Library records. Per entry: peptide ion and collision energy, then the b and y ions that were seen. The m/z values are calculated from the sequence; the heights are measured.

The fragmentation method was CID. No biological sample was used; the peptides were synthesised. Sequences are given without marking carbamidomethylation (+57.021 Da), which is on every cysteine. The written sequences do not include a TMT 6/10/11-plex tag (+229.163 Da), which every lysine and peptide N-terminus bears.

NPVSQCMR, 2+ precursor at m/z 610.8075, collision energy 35
175.119 3 <y1>
306.159 3 <y2>
344.213 50 <b1>
439.205 2 <y7^2>
441.266 3 <b2>
466.190 4 <y3>
540.334 18 <b3>
594.249 8 <y4>
627.366 7 <b4>
681.281 9 <y5>
755.425 9 <b5>
780.349 3 <y6>
877.402 100 <y7>
915.456 12 <b6>
1046.496 12 <b7>

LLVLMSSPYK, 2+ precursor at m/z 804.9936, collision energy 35
343.254 29 <b1>
376.276 23 <y1>
456.338 53 <b2>
527.794 8 <y7^2>
539.339 5 <y2>
555.407 78 <b3>
636.392 86 <y3>
668.491 100 <b4>
723.424 44 <y4>
810.456 21 <y5>
886.563 32 <b6>
941.496 63 <y6>
973.595 19 <b7>
1054.580 73 <y7>
1153.649 36 <y8>
1233.711 6 <b9>
1266.733 27 <y9>

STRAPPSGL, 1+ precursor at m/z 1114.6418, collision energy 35
317.202 4 <b1>
373.208 3 <y4>
418.250 9 <b2>
470.261 35 <y5>
541.298 7 <y6>
574.351 100 <b3>
645.388 63 <b4>
697.399 10 <y7>
798.447 19 <y8>
839.494 2 <b6>
926.526 15 <b7>
983.547 35 <b8>

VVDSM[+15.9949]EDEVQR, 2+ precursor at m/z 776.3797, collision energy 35
303.178 2 <y2>
329.239 12 <b1>
402.246 9 <y3>
428.307 11 <b2>
531.289 65 <y4>
543.334 100 <b3>
630.366 5 <b4>
646.315 16 <y5>
906.444 6 <b6>
922.393 2 <y7>
1009.425 71 <y8>
1021.471 39 <b7>
1124.452 6 <y9>
1150.514 10 <b8>
1223.521 15 <y10>
1249.582 5 <b9>
1377.641 4 <b10>

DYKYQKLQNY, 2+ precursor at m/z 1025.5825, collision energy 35
345.197 5 <b1>
508.260 2 <b2>
757.453 26 <b6^2>
771.956 4 <y8^2>
813.995 24 <b7^2>
853.488 76 <y9^2>
865.518 14 <b3>
878.024 53 <b8^2>
894.525 9 <y5>
935.046 100 <b9^2>
1028.582 3 <b4>
1156.640 10 <b5>
1185.646 13 <y7>
1513.898 3 <b6>
1542.904 3 <y8>
1626.982 2 <b7>
1705.968 7 <y9>

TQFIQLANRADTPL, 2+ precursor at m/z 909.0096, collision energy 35
331.218 2 <b1>
459.276 3 <b2>
606.345 7 <b3>
651.380 5 <b9^2>
672.367 1 <y6>
679.875 7 <y12^2>
686.899 3 <b10^2>
719.429 7 <b4>
743.904 3 <y13^2>
744.412 100 <b11^2>
786.410 13 <y7>
794.936 53 <b12^2>
843.462 50 <b13^2>
847.488 9 <b5>
857.448 4 <y8>
960.572 5 <b6>
970.532 3 <y9>
1031.609 5 <b7>
1098.590 4 <y10>
1145.652 2 <b8>
1211.674 4 <y11>
1358.743 4 <y12>
1486.801 2 <y13>
1487.817 4 <b11>
1588.865 4 <b12>

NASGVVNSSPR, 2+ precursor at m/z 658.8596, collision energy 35
272.172 24 <y2>
344.213 86 <b1>
359.204 24 <y3>
415.250 57 <b2>
446.236 62 <y4>
502.282 38 <b3>
559.304 89 <b4>
560.279 43 <y5>
757.441 78 <b6>
758.416 32 <y7>
815.437 51 <y8>
871.484 43 <b7>
902.469 100 <y9>
958.516 38 <b8>
973.506 84 <y10>
1045.548 78 <b9>
1142.600 19 <b10>

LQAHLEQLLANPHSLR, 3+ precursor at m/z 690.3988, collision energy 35
288.203 1 <y2>
305.177 1 <y5^2>
340.208 13 <b4^2>
343.254 5 <b1>
362.198 1 <y6^2>
375.235 8 <y3>
396.750 10 <b5^2>
397.717 2 <y7^2>
454.259 2 <y8^2>
461.271 28 <b6^2>
471.313 4 <b2>
510.801 1 <y9^2>
512.294 7 <y4>
525.301 100 <b7^2>
542.350 9 <b3>
574.830 4 <y10^2>
581.843 82 <b8^2>
609.347 44 <y5>
638.385 51 <b9^2>
673.903 22 <b10^2>
679.409 20 <b4>
695.894 1 <y12^2>
723.390 35 <y6>
730.925 21 <b11^2>
764.423 3 <y13^2>
779.451 2 <b12^2>
792.493 8 <b5>
794.427 44 <y7>
799.942 4 <y14^2>
847.981 6 <b13^2>
863.971 3 <y15^2>
891.497 6 <b14^2>
907.511 32 <y8>
921.536 7 <b6>
948.039 6 <b15^2>
1020.595 11 <y9>
1049.594 1 <b7>
1148.653 6 <y10>
1162.678 2 <b8>
1277.696 4 <y11>

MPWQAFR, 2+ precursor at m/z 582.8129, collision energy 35
175.119 6 <y1>
322.187 10 <y2>
361.211 49 <b1>
393.224 2 <y3>
402.711 2 <y6^2>
458.263 1 <b2>
521.283 2 <y4>
644.343 8 <b3>
707.362 2 <y5>
772.401 16 <b4>
804.415 100 <y6>
843.438 21 <b5>
990.507 13 <b6>

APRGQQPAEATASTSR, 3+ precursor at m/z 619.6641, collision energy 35
262.151 6 <y2>
277.684 18 <b3^2>
301.207 39 <b1>
306.195 6 <b4^2>
311.661 3 <y6^2>
363.199 6 <y3>
370.224 24 <b5^2>
398.260 6 <b2>
434.254 33 <b6^2>
450.231 18 <y4>
482.780 12 <b7^2>
495.746 9 <y10^2>
518.298 24 <b8^2>
521.268 27 <y5>
554.361 6 <b3>
582.820 73 <b9^2>
618.338 6 <b10^2>
622.315 30 <y6>
623.805 9 <y12^2>
668.862 42 <b11^2>
693.353 94 <y7>
704.381 39 <b12^2>
730.366 3 <y14^2>
739.441 45 <b5>
747.897 30 <b13^2>
778.892 42 <y15^2>
798.421 18 <b14^2>
822.395 61 <y8>
841.937 36 <b15^2>
867.500 21 <b6>
893.432 27 <y9>
990.485 100 <y10>
1035.590 3 <b8>
1118.544 6 <y11>
1164.632 3 <b9>
1303.624 9 <y13>

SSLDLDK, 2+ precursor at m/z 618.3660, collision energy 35
317.202 7 <b1>
360.210 1 <y4^2>
376.276 100 <y1>
404.234 7 <b2>
491.303 13 <y2>
517.318 11 <b3>
632.345 73 <b4>
719.414 13 <y4>
745.429 10 <b5>
832.498 6 <y5>
860.456 75 <b6>
919.530 10 <y6>